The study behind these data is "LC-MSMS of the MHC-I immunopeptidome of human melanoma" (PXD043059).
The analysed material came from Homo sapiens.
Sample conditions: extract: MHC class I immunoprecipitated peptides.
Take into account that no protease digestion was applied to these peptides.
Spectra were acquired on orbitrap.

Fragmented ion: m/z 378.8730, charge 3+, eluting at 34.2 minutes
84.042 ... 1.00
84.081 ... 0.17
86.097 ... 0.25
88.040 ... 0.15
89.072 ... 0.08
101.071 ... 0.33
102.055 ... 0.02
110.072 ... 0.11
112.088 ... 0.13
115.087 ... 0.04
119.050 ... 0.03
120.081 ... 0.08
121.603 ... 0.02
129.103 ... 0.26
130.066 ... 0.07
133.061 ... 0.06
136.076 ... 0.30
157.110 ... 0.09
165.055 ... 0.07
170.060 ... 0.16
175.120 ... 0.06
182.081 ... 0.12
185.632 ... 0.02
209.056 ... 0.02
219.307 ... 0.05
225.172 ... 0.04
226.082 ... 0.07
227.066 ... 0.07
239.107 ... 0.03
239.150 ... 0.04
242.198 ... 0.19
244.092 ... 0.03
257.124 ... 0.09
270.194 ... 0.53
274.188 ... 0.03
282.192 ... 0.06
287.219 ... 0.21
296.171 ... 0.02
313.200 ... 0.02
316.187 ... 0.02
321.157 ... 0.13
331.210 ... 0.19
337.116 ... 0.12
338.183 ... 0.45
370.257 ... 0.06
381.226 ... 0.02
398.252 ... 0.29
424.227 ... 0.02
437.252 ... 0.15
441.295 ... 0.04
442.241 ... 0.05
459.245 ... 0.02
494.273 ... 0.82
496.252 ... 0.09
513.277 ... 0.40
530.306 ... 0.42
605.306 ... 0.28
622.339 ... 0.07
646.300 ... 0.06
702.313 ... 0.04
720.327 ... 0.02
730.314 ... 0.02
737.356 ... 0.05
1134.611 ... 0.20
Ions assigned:
imm(L/I): 86.097
imm(D): 88.040
imm(Q): 101.071
imm(R-17): 112.088
imm(Y): 136.076
y1: 182.081
a2: 242.198
int. QD: 244.092
b2: 270.194
int. GVR: 313.200
y2-17: 321.157
y2: 338.183
a3: 370.257
b3-17: 381.226
b3: 398.252
y3: 437.252
y4: 494.273
b4-17: 496.252
b4: 513.277
y5-17: 605.306
y5: 622.339
y6-17: 720.327
y6: 737.356
Putative IDs:
- RIQDQGVRY 99%
Mods: none | Formula: C48H79N17O15 | Precursor error: +2.7 ppm | Matched intensity: 53% | Cleavages seen: 7 of 8 | Protein: Zinc finger protein ZPR1 (ZPR1, O75312) | Protein's organism: Homo sapiens | Observed mass: 1133.597 Da | Stretches of unproven order: R1-I2